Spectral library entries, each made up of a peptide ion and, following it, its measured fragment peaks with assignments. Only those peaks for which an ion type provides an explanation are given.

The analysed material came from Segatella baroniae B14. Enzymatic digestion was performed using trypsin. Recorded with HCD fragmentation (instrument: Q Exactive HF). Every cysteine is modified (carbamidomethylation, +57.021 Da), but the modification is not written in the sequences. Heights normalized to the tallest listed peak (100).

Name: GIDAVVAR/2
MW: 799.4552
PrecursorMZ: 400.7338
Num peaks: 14
72.081 5 V immonium
86.097 100 L/I immonium
143.118 29 a2
159.076 1 int(DA-CO)
171.113 6 b2
175.119 5 y1
187.071 1 int(DA)
229.132 1 y2-NH3
246.156 1 y2
286.139 5 b3
345.224 5 y3
444.292 5 y4
515.330 5 y5
630.356 10 y6
Match probability: 99%

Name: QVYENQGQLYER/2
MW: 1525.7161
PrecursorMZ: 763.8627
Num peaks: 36
136.076 60 Y immonium
175.119 33 y1
200.139 57 a2
210.124 20 b2-H2O
211.106 5 b2-NH3
228.134 23 b2
242.150 3 int(QL)
243.108 3 int(NQ)
265.118 8 int(YE-CO)
293.113 17 int(YE)
304.161 13 y2
373.188 10 b3-H2O
374.169 11 b3-NH3
407.156 6 int(YEN)
467.225 27 y3
502.229 6 b4-H2O
503.211 4 b4-NH3
580.309 23 y4
616.272 4 b5-H2O
617.254 4 b5-NH3
708.368 11 y5
744.337 3 b6-H2O
745.312 6 b6-NH3
748.367 3 y6-NH3
754.860 64 precursor-H2O++
876.420 10 y7-NH3
893.447 27 y7
929.408 3 b8-H2O
990.462 11 y8-NH3
1007.490 58 y8
1118.523 7 y9-H2O
1119.505 10 y9-NH3
1136.532 40 y9
1282.571 9 y10-NH3
1299.596 100 y10
1398.667 5 y11
Match probability: 99%

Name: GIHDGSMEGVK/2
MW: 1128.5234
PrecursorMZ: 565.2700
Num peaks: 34
84.045 2 E-H2O immonium
84.082 15 K-NH3 immonium
86.097 5 L/I immonium
110.072 53 H immonium
129.103 18 y1-H2O
130.087 16 y1-NH3
143.118 20 a2
147.113 26 y1
171.113 2 b2
246.182 4 y2
251.150 1 int(IH)
253.093 16 int(HD)
290.162 17 b3-H2O
303.203 14 y3
308.172 15 b3
423.201 6 b4
432.246 4 y4
471.212 6 y9-H2O++
480.217 100 b5
536.761 2 y10++
563.287 3 y5
567.253 2 b6
650.323 3 y6
689.328 1 y7-H2O
698.297 2 b7
707.341 24 y7
804.356 2 y8-H2O
822.368 42 y8
827.338 3 b8
866.353 2 b9-H2O
884.358 11 b9
955.435 2 a10
959.426 11 y9
983.427 3 b10
Match probability: 99%

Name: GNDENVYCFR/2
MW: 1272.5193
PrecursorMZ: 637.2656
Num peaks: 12
88.040 11 D immonium
102.055 20 E immonium
120.081 13 F immonium
136.076 48 Y immonium
158.092 17 y1-NH3
172.071 11 b2
175.119 100 y1
482.219 15 y3
645.282 43 y4
744.354 15 y5
858.394 19 y6
1102.466 9 y8
Match probability: 99%

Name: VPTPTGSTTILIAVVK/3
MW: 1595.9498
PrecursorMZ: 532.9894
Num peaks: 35
129.102 15 y1-H2O
130.086 9 y1-NH3
143.118 7 int(AV-CO)
147.113 19 y1
169.134 6 a2
171.112 12 int(AV)
185.128 8 int(IA)
197.129 8 b2
199.107 11 int(PT)
199.180 18 int(IL-CO)
227.175 16 int(IL)
246.181 27 y2
270.181 5 a3
284.196 16 int(IAV)
298.175 7 b3
298.212 23 int(LIA)
343.161 5 int(PTGS)
345.249 15 y3
383.264 10 int(IAVV)
397.280 19 int(LIAV)
416.285 40 y4
529.370 66 y5
553.296 5 b6
622.320 10 b7-H2O
640.328 8 b7
642.453 100 y6
723.365 23 b8-H2O
741.380 8 b8
755.536 27 y7
824.413 47 b9-H2O
842.422 25 b9
856.586 8 y8
937.498 8 b10-H2O
955.510 14 b10
1068.599 4 b11
Match probability: 95%